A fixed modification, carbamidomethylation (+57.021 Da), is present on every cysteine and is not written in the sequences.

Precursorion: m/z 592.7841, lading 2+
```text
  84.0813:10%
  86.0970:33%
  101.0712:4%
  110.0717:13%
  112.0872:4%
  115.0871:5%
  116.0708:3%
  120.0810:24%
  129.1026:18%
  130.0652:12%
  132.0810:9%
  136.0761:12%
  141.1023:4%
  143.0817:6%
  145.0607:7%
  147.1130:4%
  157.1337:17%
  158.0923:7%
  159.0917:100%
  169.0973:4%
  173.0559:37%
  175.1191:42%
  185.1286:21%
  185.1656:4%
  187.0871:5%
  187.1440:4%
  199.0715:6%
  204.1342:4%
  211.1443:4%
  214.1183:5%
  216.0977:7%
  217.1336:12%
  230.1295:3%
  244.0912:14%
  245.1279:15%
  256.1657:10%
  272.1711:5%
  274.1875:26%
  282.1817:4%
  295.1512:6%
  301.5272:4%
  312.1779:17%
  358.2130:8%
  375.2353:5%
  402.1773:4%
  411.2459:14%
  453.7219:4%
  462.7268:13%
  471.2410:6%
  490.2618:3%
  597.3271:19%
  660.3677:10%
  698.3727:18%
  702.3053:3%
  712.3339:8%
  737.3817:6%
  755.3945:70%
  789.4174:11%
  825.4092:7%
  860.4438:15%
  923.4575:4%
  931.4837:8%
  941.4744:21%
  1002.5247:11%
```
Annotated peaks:
y1: 175.12
y2: 312.18
y3: 411.25
y4: 597.33
y5: 698.37
y6: 755.39
y7: 941.47
y7++: 471.24
b2: 173.06
b3: 244.09
y1-NH3: 158.09
y2-NH3: 295.15
y6-H2O: 737.38
y7-H2O: 923.46
y7-NH3++: 462.73
a2: 145.06
a3: 216.10
imm(H): 110.07
imm(R-NH3): 112.09
imm(W): 159.09
Proposed sequence: DGAWGTWVHR (99%)
Modifications: none
Molecular formula: C54H73N17O14
Intensity explained: 52%
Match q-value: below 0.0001
Protein match: Acyl-ACP desaturase (OGH68_32470, A0ABY6III7)
Species: Streptomyces peucetius

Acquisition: The specimen is from Streptomyces peucetius subsp. caesius. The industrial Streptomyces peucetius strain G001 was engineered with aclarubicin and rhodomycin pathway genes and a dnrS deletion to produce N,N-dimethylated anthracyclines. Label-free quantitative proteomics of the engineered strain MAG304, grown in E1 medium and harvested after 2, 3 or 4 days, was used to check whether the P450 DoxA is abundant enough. Peptides were produced with trypsin as the protease. Note that the data were acquired on Q Exactive HF with HCD fragmentation.